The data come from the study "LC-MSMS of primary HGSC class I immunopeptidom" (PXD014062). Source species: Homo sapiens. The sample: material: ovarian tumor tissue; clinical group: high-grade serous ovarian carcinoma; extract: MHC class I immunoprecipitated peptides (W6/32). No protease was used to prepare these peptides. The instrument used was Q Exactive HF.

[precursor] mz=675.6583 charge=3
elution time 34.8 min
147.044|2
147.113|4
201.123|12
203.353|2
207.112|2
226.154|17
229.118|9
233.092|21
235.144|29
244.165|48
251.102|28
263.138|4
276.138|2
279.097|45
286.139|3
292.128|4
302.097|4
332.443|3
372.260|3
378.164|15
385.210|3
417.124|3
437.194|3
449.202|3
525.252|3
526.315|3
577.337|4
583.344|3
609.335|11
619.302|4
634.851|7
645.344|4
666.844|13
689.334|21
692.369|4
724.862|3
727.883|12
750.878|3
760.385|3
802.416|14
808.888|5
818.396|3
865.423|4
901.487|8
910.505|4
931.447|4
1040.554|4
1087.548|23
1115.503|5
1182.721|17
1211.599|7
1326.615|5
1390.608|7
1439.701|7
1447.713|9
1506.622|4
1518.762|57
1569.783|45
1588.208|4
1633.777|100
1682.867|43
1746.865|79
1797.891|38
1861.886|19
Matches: {"YDLDADDINSRVEM(ox)KPK": "99%"}
Modifications: oxidation on M14 | Elemental formula: C85H137N23O32S | Share of listed intensity explained: 72% | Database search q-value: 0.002 | From protein: Aquaporin-1 (AQP1, P29972) | Species: Homo sapiens | Precursor neutral mass: 2023.953 Da | Order taken from the database: I8-M14
What each peak is: y_1+ 147.113; internal DL-CO 201.123; y_2-H2O+ 226.154; internal DL 229.118; y_2+ 244.165; a_2+ 251.102; internal M(ox)K 276.138; b_2+ 279.097; internal DAD 302.097; y_3+ 372.260; internal DADD 417.124; y_10-CH4SO++ 577.337; y_10++ 609.335; y_11-CH4SO++ 634.851; y_11++ 666.844; y_13-H2O++ 750.878; y_14-NH3++ 808.888; y_15-NH3++ 865.423; y_16++ 931.447; y_9-NH3+ 1087.548; y_12+ 1447.713; y_13+ 1518.762; y_14-CH4SO+ 1569.783; y_14+ 1633.777; y_15-CH4SO+ 1682.867; y_15+ 1746.865; y_16-CH4SO+ 1797.891; y_16+ 1861.886